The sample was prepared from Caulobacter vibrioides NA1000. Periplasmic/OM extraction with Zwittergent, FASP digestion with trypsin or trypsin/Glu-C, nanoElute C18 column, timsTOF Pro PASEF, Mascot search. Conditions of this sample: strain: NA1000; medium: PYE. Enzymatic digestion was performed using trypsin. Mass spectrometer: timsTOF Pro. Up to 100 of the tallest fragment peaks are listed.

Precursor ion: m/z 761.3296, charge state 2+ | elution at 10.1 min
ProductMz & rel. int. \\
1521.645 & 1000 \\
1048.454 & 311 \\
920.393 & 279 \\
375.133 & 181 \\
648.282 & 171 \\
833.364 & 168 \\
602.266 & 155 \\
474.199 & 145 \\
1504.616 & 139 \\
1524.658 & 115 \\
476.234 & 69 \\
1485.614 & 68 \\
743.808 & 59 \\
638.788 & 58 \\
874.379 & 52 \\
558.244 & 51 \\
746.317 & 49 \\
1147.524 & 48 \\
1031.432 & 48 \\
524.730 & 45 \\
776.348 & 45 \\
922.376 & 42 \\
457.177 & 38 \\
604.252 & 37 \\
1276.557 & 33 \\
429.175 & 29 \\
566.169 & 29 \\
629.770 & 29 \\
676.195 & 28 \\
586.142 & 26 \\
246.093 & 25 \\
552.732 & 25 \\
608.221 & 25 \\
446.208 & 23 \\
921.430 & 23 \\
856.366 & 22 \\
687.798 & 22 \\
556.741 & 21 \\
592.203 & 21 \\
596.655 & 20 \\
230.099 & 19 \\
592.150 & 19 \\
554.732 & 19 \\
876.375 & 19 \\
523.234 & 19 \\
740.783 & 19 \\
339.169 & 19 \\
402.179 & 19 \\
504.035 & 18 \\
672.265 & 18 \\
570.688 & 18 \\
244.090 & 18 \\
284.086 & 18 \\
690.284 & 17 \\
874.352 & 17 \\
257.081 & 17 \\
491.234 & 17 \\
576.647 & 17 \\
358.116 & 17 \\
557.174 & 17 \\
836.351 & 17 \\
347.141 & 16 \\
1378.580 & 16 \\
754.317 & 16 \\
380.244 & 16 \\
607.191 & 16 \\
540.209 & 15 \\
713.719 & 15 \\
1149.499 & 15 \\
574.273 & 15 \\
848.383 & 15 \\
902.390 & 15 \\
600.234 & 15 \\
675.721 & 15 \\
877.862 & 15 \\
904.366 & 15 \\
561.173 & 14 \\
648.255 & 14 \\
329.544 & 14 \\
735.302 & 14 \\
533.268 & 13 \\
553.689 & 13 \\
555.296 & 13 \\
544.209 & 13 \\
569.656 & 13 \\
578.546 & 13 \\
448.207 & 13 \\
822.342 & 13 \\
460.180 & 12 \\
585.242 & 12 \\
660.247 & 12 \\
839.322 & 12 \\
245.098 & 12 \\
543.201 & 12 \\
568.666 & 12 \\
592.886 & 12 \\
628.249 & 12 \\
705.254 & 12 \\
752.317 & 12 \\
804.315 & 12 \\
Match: MNEVQSGQN[Deamidated]GEEAK 95%
Mods: deamidation on N9
Protein match: Thiol:disulfide interchange protein tlpA (CCNA_02293, A0A0H3CAB2)
Protein positions: 1-14
Precursor neutral mass: 1520.645 Da
Order not shown by the fragments: M1-N2, N9-G10, E11-K14
Assignments: 246.093 [b2] | 347.141 [a3] | 375.133 [b3] | 446.208 [a4] | 457.177 [b4-NH3] | 474.199 [b4] | 476.234 [y4] | 524.730 [y10(2+)] | 574.273 [y11(2+)] | 585.242 [b5-NH3] | 602.266 [b5] | 629.770 [y12-H2O(2+)] | 638.788 [y12(2+)] | 648.282 [y6] | 672.265 [b6-NH3] | 746.317 [b7] | 752.317 [parent-H2O(2+)] | 776.348 [y7] | 833.364 [y8] | 856.366 [b8-H2O] | 874.379 [b8] | 902.390 [y9-H2O] | 920.393 [y9] | 1031.432 [y10-NH3] | 1048.454 [y10] | 1147.524 [y11] | 1276.557 [y12] | 1521.645 [parent]